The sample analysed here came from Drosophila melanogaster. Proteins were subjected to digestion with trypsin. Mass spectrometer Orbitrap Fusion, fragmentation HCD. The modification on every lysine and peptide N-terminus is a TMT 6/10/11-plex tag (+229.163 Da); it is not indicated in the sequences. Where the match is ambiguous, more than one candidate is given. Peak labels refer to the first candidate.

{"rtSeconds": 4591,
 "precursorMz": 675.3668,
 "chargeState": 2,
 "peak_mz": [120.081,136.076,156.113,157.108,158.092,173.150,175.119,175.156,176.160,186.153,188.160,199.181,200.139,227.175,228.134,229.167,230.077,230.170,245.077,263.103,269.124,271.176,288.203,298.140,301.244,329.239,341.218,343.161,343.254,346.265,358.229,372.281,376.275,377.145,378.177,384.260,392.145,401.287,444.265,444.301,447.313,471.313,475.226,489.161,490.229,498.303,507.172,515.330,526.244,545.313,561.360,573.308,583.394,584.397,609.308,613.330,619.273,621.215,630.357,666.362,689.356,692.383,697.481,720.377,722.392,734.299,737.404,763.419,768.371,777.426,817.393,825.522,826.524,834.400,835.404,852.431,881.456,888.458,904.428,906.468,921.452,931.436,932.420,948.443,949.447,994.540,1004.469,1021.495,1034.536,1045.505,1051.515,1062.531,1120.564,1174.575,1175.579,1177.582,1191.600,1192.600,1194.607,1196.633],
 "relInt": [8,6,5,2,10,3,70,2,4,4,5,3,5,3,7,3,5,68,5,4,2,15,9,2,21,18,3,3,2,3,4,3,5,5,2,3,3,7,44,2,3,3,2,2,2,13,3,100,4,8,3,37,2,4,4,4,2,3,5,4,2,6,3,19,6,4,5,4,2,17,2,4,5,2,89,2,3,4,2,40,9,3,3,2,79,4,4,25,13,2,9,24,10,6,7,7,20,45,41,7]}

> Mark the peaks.
immonium F 120.081, y1-H2O 157.108, y1-NH3 158.092, y1 175.119, LI-CO internal 199.181, NL-CO internal 200.139, LI internal 227.175, NL internal 228.134, DN internal 230.077, tag ion 230.170, DE internal 245.077, FD internal 263.103, y2-NH3 271.176, y2 288.203, a1 301.244, b1 329.239, NLI internal 341.218, DNL internal 343.161, FDN internal 377.145, y3-NH3 384.260, DEF internal 392.145, y3 401.287, b2 444.265, FDNL internal 490.229, y4-NH3 498.303, DEFD internal 507.172, y4 515.330, a3 545.313, b3 573.308, y5-NH3 613.330, y5 630.357, precursor-H2O^2+ 666.362, a4 692.383, b4 720.377, y6 777.426, b5-H2O 817.393, b5 835.404, y7-H2O 888.458, y7 906.468, a6 921.452, b6-H2O 931.436, b6-NH3 932.420, b6 949.447, y8-NH3 1004.469, y8 1021.495, a7 1034.536, b7-NH3 1045.505, b7 1062.531

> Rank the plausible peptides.
VDEFDNLIR
Chance of being right: 0.99

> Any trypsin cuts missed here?
Zero missed sites.

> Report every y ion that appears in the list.
y1, y2, y3, y4, y5, y6, y7 and y8.

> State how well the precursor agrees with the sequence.
Compared with the calculated m/z (675.3668), the error amounts to +0.1 ppm.